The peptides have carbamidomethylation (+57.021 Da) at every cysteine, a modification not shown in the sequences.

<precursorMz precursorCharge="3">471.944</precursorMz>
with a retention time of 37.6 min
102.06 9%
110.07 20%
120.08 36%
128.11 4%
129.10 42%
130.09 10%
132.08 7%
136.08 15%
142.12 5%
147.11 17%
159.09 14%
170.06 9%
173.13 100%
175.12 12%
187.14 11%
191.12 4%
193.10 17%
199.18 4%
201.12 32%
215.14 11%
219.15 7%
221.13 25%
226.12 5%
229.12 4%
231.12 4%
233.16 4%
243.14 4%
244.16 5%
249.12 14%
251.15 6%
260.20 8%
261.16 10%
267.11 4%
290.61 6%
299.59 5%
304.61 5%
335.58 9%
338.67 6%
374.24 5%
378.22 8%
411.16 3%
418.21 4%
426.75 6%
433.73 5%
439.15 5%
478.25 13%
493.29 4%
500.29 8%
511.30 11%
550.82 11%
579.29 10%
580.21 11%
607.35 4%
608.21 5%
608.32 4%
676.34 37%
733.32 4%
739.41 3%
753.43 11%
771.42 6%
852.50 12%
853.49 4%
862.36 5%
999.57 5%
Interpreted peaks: 147.11 (y1 +K) | 261.16 (y2 +N) | 374.24 (y3 +L) | 511.30 (y4 +H) | 753.43 (y6 +NK) | 852.50 (y7 +V) | 426.75 (y7++) | 999.57 (y8 +F) | 500.29 (y8++) | 550.82 (y9++ +T) | 607.35 (y10++ +I) | 201.12 (b2 +SL) | 129.10 (y1-H2O) | 130.09 (y1-NH3) | 243.14 (y2-H2O) | 493.29 (y4-H2O) | 173.13 (a2) | 187.14 (internal-IT-CO) | 215.14 (internal-IT) | 221.13 (internal-TF-CO) | 249.12 (internal-TF) | 251.15 (internal-HL) | 110.07 (imm. H) | 120.08 (imm. F)
Peptide: SLITFVNKHLNK
Match confidence: very strong
PTMs: none
Calculated monoisotopic mass: 1412.8140 Da
Protein match: Beta-parvin (PARVB, Q9HBI1)
Species: Homo sapiens
Observed mass: 1412.810 Da
Residues the ladder does not order: S1-L2, N7-K8

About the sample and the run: In terms of species, the sample is from Homo sapiens. Experimental condition: clinical group: rheumatoid arthritis; material: CD8+ T cells; method: LC-MS/MS Q Exactive. The protease here was trypsin. Spectra were acquired by HCD fragmentation.